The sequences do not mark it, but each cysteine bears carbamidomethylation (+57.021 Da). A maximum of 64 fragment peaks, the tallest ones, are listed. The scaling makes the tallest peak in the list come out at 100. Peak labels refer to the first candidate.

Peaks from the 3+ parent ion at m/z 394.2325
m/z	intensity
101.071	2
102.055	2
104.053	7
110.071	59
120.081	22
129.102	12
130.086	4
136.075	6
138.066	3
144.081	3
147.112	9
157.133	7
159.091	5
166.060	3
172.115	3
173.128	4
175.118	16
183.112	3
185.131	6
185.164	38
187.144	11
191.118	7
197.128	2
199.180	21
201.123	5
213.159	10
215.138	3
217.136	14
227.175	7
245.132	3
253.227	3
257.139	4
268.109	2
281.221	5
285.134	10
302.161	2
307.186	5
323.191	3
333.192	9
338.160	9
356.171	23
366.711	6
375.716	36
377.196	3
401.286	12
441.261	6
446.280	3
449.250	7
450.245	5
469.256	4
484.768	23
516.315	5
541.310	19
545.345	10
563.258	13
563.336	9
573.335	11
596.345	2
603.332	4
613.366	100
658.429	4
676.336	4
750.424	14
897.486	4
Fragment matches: y1+ +R 175.118, y3+ +LL 401.286, y4+ +D 516.315, y5+ +P 613.366, y5++ 307.186, y6+ +H 750.424, y6++ 375.716, y7+ +F 897.486, y7++ 449.250, y8++ +A 484.768, y9++ +L 541.310, b2+ +VL 213.159, b6++ 333.192, y6-H2O++ 366.711, a2+ 185.164, int(LL-CO) 199.180, int(LL) 227.175, int(FH-CO) 257.139, int(FH) 285.134, int(AFH) 356.171, int(LAFH) 469.256, imm. H 110.071, imm. F 120.081
Candidate peptides: {"VLAFHPDLLR": 0.99}
Mods: none
Calculated mass: 1179.6764 Da
Precursor mass error: -0.6 ppm
Bond coverage: 8 of 9
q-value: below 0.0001
Residues whose order the peaks leave open: none

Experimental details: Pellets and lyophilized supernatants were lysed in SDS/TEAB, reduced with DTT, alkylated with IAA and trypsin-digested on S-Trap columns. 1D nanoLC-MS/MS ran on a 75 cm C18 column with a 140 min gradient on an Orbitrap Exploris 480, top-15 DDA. The sample was digested using trypsin. Fragmentation by HCD; spectra measured on Orbitrap Exploris 480.